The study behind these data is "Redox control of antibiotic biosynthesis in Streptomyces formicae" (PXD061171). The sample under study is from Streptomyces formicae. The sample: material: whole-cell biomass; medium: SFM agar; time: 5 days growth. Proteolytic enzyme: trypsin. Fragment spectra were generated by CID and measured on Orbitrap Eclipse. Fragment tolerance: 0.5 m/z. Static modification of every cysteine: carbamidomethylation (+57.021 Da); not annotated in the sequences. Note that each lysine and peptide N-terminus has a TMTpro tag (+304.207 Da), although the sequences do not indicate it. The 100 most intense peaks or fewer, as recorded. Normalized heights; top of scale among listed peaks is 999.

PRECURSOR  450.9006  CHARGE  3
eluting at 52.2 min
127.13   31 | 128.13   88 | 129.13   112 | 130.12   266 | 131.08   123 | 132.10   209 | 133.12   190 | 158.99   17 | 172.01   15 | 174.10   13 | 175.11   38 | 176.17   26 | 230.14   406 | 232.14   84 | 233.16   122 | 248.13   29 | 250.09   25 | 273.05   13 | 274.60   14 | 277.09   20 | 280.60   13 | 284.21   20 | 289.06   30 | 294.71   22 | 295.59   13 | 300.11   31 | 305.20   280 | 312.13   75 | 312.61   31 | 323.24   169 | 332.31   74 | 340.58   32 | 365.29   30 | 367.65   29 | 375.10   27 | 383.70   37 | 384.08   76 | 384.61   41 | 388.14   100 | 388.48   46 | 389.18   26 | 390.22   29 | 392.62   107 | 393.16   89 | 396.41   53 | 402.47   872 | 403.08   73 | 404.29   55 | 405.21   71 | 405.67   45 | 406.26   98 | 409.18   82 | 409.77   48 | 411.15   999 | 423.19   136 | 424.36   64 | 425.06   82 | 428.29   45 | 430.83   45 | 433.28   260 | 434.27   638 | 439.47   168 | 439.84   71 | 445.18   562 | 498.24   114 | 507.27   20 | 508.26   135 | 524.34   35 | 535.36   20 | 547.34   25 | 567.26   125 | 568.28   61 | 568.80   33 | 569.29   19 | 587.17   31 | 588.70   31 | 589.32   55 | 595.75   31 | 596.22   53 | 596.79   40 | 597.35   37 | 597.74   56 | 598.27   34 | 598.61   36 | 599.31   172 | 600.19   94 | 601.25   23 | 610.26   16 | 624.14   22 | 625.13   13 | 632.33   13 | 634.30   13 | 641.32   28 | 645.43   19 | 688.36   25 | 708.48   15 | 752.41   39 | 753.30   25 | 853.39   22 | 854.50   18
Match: FDGQTWHR (prob. 90%)
Elemental formula: C55[13C]7H88N16[15N]2O16; Precursor mass error: -0.1 ppm; Bonds covered: 5 of 7; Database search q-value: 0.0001; From protein: LigA protein (KY5_0093c, A0A291Q0D9); Protein's organism: Streptomyces formicae; Precursor neutral mass: 1349.680 Da
Peak annotations: 175.11 is y1, 312.13 is y2, 392.62 is y6++, 445.18 is precursor-H2O+++, 498.24 is y3, 567.26 is b2, 568.28 is b2 isotope, 599.31 is y4, 752.41 is b4, 853.39 is b5